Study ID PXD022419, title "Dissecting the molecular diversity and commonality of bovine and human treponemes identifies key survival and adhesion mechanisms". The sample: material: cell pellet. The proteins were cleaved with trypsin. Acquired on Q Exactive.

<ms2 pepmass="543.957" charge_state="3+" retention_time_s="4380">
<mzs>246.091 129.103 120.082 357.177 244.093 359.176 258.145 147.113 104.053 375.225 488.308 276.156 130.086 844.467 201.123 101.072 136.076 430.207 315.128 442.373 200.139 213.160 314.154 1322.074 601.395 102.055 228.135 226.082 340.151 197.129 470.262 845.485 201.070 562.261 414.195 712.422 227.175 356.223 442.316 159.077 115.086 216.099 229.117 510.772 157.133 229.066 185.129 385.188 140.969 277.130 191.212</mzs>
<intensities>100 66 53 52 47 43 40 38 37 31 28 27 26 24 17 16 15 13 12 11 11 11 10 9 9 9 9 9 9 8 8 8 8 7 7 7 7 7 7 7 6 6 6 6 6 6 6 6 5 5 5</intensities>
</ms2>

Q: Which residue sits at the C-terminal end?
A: Lysine, K.

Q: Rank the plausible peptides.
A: {"MNIADQINELLVEK": "secure"}

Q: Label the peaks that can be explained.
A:
  147.113 y1
  276.156 y2
  375.225 y3
  488.308 y4
  601.395 y5
  844.467 y7
  246.091 b2
  359.176 b3
  430.207 b4
  129.103 y1-H2O
  130.086 y1-NH3
  258.145 y2-H2O
  712.422 y6-H2O
  229.066 b2-NH3
  157.133 internal IA-CO
  185.129 internal IA
  200.139 internal NI-CO
  201.123 internal VE-CO
  213.160 internal LV
  216.099 internal DQ-CO
  227.175 internal LL
  228.135 internal NI
  229.117 internal VE
  244.093 internal DQ
  315.128 internal ADQ
  357.177 internal DQI
  470.262 internal INEL
  101.072 immonium Q
  102.055 immonium E
  104.053 immonium M

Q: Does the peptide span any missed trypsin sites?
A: Missed cleavages: none.

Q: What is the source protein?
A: Uncharacterized protein (FUT82_10540, A0A0B7GX27, Treponema phagedenis), residues 38 to 51.

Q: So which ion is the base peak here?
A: You are looking at b2 at m/z 246.091, which corresponds to the first 2 residues (MN), charge 1+.

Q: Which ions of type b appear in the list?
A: b2, b3 and b4.